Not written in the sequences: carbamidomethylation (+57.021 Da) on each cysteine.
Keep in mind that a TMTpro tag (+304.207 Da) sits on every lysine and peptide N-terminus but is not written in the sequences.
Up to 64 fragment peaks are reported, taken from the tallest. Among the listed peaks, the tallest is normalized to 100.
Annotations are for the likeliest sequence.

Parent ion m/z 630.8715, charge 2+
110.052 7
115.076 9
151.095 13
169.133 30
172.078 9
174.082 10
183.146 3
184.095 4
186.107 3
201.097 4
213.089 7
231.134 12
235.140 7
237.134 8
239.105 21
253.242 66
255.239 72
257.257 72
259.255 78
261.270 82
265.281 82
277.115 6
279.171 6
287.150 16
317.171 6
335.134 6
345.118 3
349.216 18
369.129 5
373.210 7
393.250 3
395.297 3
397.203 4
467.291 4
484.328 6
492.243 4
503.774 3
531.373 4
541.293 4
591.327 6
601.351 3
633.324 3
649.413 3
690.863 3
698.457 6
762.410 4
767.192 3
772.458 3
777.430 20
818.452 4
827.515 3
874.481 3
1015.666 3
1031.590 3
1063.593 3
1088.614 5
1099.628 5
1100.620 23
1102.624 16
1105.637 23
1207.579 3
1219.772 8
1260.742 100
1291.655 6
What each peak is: nothing assigned
Ranked matches: unidentified
Observed mass: 1259.728 Da

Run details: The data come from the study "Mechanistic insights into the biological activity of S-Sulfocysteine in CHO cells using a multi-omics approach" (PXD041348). The sample was sourced from Cricetulus griseus. Experimental condition: run type: fraction series; strain: CHO-K1 GS; material: cells; extract: tryptic peptides, high pH reversed-phase fraction; fraction: fraction 1. Digestion protease: trypsin. Instrument for these spectra: timsTOF Pro.